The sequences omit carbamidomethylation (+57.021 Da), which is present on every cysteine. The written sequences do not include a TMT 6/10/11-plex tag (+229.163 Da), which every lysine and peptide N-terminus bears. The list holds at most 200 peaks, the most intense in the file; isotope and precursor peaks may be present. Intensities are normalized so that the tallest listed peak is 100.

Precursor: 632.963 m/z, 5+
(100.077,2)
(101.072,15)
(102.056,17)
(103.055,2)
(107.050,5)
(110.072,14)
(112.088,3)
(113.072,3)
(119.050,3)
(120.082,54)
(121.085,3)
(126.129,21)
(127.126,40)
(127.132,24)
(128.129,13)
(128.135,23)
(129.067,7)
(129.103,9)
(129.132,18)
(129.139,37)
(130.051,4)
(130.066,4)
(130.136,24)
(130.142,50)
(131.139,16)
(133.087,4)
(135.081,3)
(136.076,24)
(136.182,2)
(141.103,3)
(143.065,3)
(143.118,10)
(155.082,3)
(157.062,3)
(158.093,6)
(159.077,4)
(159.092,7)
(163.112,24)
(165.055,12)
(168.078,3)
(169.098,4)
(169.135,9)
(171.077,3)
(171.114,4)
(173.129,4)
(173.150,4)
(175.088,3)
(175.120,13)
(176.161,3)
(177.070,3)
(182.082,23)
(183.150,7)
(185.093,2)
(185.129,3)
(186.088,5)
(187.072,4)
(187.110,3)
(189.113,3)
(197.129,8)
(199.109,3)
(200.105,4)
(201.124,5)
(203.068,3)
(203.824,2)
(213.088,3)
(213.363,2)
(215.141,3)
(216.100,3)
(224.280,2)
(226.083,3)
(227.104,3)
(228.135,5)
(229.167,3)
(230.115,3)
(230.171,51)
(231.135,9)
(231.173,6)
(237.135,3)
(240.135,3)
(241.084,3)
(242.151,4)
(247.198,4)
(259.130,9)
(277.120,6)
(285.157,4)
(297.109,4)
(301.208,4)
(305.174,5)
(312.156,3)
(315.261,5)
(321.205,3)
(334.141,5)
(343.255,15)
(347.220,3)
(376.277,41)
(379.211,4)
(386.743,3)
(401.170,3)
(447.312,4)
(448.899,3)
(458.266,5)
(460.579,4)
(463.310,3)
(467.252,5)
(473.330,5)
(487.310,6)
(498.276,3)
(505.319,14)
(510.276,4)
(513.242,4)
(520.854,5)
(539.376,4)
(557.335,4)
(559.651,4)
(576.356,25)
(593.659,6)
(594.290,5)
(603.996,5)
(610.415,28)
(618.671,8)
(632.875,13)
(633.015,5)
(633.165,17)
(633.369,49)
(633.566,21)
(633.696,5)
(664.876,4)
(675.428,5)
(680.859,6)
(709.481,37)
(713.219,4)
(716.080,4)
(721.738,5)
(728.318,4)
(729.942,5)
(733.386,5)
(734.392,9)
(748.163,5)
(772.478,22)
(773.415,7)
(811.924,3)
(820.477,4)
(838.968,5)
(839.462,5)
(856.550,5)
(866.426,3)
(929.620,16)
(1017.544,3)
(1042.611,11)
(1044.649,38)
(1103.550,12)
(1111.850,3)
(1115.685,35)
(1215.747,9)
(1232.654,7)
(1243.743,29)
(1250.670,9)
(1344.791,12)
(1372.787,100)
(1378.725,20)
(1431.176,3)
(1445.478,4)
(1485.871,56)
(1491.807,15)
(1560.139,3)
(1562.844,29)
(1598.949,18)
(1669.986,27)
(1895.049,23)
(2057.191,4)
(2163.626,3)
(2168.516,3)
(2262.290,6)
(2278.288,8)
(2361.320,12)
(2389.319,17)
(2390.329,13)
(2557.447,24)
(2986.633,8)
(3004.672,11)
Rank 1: unassigned
Neutral mass: 3159.779 Da

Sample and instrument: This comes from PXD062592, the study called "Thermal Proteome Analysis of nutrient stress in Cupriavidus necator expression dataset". The specimen is from Cupriavidus necator H16. Experimental condition: strain: H16; material: cells. Proteolysis was carried out with trypsin. Acquisition instrument: Q Exactive. These are deconvoluted peaks, so an ion of higher charge, the precursor included, can appear at its 1+ m/z.